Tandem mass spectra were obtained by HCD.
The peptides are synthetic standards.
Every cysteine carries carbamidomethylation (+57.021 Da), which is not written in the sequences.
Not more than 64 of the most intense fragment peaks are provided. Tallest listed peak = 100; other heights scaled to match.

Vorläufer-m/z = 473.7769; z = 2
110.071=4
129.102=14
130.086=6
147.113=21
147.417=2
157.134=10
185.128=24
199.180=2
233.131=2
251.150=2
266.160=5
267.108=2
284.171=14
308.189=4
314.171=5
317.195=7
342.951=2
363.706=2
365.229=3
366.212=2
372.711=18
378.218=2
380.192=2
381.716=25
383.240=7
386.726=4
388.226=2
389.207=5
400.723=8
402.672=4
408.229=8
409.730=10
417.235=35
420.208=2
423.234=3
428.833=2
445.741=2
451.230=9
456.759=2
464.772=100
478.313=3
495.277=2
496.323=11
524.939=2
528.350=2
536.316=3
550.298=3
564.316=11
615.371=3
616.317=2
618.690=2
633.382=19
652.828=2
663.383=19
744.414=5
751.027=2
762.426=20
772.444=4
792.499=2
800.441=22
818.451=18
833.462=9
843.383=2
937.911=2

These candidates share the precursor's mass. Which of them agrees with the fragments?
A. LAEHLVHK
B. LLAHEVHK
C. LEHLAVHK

A, which is LAEHLVHK.

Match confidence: near certain
Ions assigned: immonium H at 110.071; y1-H2O at 129.102; y1-NH3 at 130.086; y1 at 147.113; a2 at 157.134; b2 at 185.128; internal HL at 251.150; y2-H2O at 266.160; internal EH at 267.108; y2 at 284.171; b3 at 314.171; y5(2+) at 317.195; y3-H2O at 365.229; y3-NH3 at 366.212; y6-H2O(2+) at 372.711; internal EHL at 380.192; y6(2+) at 381.716; y3 at 383.240; b7(2+) at 400.723; y7-H2O(2+) at 408.229; y7(2+) at 417.235; a4 at 423.234; b4 at 451.230; prec-H2O(2+) at 464.772; y4-H2O at 478.313; y4 at 496.323; a5 at 536.316; b5 at 564.316; y5 at 633.382; b6 at 663.383; y6-H2O at 744.414; y6 at 762.426; a7 at 772.444; b7 at 800.441; y7 at 833.462